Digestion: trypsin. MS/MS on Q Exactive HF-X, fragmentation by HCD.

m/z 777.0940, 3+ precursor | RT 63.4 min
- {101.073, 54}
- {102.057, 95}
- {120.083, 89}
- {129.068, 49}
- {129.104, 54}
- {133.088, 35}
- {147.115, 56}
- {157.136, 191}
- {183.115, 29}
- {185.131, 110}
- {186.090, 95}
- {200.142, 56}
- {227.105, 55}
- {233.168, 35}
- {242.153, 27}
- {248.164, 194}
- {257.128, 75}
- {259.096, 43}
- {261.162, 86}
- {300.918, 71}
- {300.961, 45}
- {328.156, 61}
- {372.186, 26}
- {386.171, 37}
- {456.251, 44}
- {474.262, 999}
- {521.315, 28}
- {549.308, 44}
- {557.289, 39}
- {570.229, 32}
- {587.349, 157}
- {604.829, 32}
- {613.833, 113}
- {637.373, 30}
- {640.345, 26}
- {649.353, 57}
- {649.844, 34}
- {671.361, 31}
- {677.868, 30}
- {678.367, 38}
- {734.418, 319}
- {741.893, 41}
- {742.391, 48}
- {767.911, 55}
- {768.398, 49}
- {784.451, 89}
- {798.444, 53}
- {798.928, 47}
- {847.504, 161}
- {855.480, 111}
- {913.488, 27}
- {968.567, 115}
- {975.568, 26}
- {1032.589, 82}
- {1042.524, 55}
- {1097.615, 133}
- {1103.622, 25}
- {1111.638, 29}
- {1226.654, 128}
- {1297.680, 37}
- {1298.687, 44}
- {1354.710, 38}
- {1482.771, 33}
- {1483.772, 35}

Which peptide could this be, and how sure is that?
AITTLHFALEEAGQLFIPETK
Posterior probability: 99%

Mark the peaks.
- y1, 147.115
- y2, 248.164
- y4, 474.262
- y5, 587.349
- y6, 734.418
- y7, 847.504
- y8, 975.568
- y9, 1032.589
- y10, 1103.622
- b2, 185.131
- b6, 637.373
- b7, 784.451
- b8, 855.480
- b9, 968.567
- b10, 1097.615
- b10^2+, 549.308
- b11, 1226.654
- b11^2+, 613.833
- b12, 1297.680
- b12^2+, 649.353
- b13, 1354.710
- b13^2+, 677.868
- b14, 1482.771
- b14^2+, 741.893
- b15^2+, 798.444
- y1-H2O, 129.104
- y4-H2O, 456.251
- b11-H2O^2+, 604.829
- b12-H2O^2+, 640.345
- a2, 157.136
- int. AG, 129.068
- int. GQ, 186.090
- int. PE, 227.105
- int. LF-CO, 233.168
- int. QL, 242.153
- int. AGQ, 257.128
- int. EE, 259.096
- int. LF, 261.162
- int. PET, 328.156
- int. EAGQ, 386.171
- imm(Q), 101.073
- imm(E), 102.057
- imm(F), 120.083
- b13^2+ iso1, 678.367
- b14^2+ iso1, 742.391
- b12 iso1, 1298.687
- b14 iso1, 1483.772

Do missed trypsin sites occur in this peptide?
None were missed.

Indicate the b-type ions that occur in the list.
b2, b6, b7, b8, b9, b10, b11, b12, b13, b14 and b15.